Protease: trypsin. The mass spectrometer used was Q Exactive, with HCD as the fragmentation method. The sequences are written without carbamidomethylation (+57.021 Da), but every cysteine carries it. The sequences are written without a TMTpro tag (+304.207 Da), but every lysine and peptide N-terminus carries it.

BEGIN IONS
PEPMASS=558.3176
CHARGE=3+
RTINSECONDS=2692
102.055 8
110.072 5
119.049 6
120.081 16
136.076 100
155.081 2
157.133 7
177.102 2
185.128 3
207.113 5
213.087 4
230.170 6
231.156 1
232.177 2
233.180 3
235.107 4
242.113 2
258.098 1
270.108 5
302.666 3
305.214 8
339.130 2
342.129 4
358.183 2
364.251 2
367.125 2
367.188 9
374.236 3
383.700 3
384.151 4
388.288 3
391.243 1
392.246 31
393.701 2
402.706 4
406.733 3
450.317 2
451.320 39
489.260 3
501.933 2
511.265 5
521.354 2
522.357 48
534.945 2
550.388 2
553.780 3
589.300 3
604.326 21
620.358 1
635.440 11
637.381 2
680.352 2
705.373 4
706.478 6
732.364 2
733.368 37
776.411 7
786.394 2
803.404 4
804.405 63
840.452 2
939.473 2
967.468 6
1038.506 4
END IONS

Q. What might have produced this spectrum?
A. SPDEAYAIAK
Conf.: firm
Alternatives: -

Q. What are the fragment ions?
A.
451.320	y1
522.357	y2
635.440	y3
706.478	y4
392.246	b1
604.326	b3
733.368	b4
804.405	b5
967.468	b6
1038.506	b7
786.394	b5-H2O
364.251	a1
705.373	a4
776.411	a5
939.473	a6
157.133	AI-CO internal
185.128	AI internal
207.113	AY-CO internal
213.087	PD internal
235.107	AY internal
342.129	PDE internal
102.055	imm(E)
136.076	imm(Y)
305.214	cleaved tag

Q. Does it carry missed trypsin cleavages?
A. None were missed.

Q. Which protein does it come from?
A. Succinate--CoA ligase [ADP-forming] subunit beta, mitochondrial (SUCLA2, Q9P2R7), residues 79 to 88.

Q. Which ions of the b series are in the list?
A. b1, b3, b4, b5, b6 and b7.

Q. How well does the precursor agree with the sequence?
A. Error in ppm: -1.1 (calculated m/z 558.3182).